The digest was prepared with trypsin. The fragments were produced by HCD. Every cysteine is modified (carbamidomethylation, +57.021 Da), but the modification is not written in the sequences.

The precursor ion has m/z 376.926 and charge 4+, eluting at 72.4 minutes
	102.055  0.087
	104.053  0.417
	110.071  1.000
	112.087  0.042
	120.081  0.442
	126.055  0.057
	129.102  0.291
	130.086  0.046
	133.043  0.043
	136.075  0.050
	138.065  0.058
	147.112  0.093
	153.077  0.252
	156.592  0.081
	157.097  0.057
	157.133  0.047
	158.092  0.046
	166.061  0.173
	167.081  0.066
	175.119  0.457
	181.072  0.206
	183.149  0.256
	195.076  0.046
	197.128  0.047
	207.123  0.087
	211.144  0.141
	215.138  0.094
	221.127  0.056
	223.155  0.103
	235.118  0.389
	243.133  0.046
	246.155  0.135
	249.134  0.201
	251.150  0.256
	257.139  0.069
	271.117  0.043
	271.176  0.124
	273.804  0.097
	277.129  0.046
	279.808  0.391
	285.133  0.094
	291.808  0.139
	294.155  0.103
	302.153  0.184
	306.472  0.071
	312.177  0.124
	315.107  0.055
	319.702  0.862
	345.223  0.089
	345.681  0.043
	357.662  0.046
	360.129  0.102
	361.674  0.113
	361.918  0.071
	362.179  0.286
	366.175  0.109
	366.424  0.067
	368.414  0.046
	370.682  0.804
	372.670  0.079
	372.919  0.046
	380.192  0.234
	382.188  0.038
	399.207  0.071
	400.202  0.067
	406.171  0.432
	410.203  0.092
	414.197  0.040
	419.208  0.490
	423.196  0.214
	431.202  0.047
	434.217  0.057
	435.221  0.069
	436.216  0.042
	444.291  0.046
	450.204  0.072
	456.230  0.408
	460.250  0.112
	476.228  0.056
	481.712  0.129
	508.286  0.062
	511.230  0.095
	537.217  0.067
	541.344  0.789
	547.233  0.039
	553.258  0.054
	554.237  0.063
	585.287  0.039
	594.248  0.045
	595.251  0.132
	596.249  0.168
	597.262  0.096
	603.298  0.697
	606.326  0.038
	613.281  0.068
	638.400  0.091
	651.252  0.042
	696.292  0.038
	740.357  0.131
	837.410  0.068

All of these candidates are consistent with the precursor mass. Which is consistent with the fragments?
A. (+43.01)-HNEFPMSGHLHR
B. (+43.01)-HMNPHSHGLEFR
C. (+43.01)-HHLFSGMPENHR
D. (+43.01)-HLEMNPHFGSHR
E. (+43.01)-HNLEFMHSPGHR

The peptide is (+43.01)-HLEMNPHFGSHR (D).

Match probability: 0.99
Peaks accounted for: imm. E at 102.055; imm. M at 104.053; imm. H at 110.071; imm. R-NH3 at 112.087; imm. F at 120.081; a1 at 153.077; y2 2+ at 156.592; y1-NH3 at 158.092; y1 at 175.119; b1 at 181.072; PH-CO internal at 207.123; LE-CO internal at 215.138; PH internal at 235.118; LE internal at 243.133; HF-CO internal at 257.139; y7 3+ at 279.808; HF internal at 285.133; b2 at 294.155; y5 2+ at 302.153; y2 at 312.177; y6-H2O 2+ at 361.674; y6 2+ at 370.682; precursor-NH3 4+ at 372.670; precursor-NH3 4+ 13C at 372.919; PHF internal at 382.188; y3 at 399.207; y7-H2O 2+ at 410.203; y7 2+ at 419.208; b3 at 423.196; y4 at 456.230; y8 2+ at 476.228; b4 at 554.237; y5-H2O at 585.287; b10 2+ at 597.262; y5 at 603.298; b5-NH3 at 651.252; y6 at 740.357; y7 at 837.410